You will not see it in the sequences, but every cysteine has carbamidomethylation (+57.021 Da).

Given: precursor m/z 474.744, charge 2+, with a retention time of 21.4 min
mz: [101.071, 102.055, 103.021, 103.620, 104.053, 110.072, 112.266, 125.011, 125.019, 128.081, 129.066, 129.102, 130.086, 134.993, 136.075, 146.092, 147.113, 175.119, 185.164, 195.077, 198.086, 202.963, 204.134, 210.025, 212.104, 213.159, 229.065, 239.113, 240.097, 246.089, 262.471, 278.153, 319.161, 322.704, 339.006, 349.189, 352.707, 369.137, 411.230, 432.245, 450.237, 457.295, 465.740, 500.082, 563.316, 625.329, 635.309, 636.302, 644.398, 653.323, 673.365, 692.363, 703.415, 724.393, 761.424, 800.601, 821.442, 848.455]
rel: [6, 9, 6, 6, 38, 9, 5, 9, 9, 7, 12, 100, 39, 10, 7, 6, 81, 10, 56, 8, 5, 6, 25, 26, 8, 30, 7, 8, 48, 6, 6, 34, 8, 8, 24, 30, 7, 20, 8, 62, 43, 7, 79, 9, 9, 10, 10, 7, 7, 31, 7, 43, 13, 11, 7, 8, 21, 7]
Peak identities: 147.113 y1 +K, 278.153 y2 +M, 349.189 y3 +A, 450.237 y4 +T, 563.316 y5 +L, 692.363 y6 +Q(deam), 129.102 y1-H2O, 130.086 y1-NH3, 239.113 b2-H2O, 240.097 b2-NH3, 369.137 b3-NH3, 653.323 b6-H2O, 101.071 a1, 465.740 p-H2O 2+, 104.053 immonium M
Proposed peptide: QQQ(deam)LTAMK 98%
Modifications: deamidation on Q3; Calculated monoisotopic mass: 947.4746 Da; Intensity explained: 53%; Observed mass: 947.473 Da

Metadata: Sample: Homo sapiens. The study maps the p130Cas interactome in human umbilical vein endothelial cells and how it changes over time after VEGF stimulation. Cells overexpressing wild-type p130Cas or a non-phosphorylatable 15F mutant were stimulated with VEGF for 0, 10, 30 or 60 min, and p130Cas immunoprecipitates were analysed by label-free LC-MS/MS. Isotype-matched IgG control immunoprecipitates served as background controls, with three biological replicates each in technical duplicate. Sample conditions: strain: HUVEC; material: endothelial cell lysate immunoprecipitate; genotype: wild-type p130Cas overexpression; treatment: VEGF; time: 30 min; extract: p130Cas IP; method: nanoLC-MS/MS Q Exactive, label-free DDA. The protein sample was treated with trypsin for digestion. Precursor fragmentation: HCD.